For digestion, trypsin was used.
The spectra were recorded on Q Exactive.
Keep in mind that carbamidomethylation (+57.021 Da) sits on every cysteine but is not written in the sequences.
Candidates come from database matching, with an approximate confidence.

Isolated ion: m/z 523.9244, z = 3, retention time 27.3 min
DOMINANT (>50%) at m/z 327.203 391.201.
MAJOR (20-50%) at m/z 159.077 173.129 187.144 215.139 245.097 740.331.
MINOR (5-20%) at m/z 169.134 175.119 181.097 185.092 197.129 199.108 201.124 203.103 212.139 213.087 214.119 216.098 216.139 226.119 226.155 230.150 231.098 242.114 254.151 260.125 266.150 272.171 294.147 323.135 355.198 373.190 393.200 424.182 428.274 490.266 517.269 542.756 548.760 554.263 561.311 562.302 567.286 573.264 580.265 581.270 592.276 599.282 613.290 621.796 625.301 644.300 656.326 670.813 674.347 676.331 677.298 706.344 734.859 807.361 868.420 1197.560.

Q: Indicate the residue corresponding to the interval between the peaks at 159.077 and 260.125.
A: The match is threonine (T): gap 101.048, residue mass 101.048.

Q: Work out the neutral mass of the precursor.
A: 1568.751 Da, i.e. (m/z − 1.00728) × 3.

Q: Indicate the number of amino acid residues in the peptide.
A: Peptide length = 13 residues.

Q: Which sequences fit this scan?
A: TGTLTNYLFHQM[+15.9949]K
Reliability: fairly confident, 90%
Not ruled out: none

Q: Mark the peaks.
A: 159.077 = b2+, 230.150 = y2-CH4SO+, 242.114 = b3-H2O+, 260.125 = b3+, 294.147 = y2+, 355.198 = b4-H2O+, 548.760 = y8++, 567.286 = y9-CH4SO++, 599.282 = y9++, 706.344 = y5+, 734.859 = y12++, 1197.560 = y9+

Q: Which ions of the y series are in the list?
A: y2, y5, y8, y9 and y12.

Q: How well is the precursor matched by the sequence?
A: Calculation gives m/z 523.9292, hence an error of -9.1 ppm.

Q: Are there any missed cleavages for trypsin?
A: No site was missed.

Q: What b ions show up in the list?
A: b2 and b3.